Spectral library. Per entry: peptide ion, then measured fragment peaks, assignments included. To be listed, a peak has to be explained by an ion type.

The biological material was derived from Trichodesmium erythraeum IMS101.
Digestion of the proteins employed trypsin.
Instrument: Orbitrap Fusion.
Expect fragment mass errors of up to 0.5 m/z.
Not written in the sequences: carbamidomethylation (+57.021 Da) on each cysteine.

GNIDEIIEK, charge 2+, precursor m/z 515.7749
BEGIN PEAKS
147.07 443 y1
155.00 346 b2-17
171.99 622 b2
252.09 345 y4^2
257.08 103 a3
268.04 110 b3-17
276.13 440 y2
285.14 111 b3
383.07 110 b4-17
389.22 405 y3
502.19 320 y4
503.18 95 y4+i
631.24 402 y5
632.34 219 y5+i
642.24 129 b6
746.28 999 y6
747.26 429 y6+i
859.39 266 y7
860.30 154 y7+i
END PEAKS
ID confidence: secure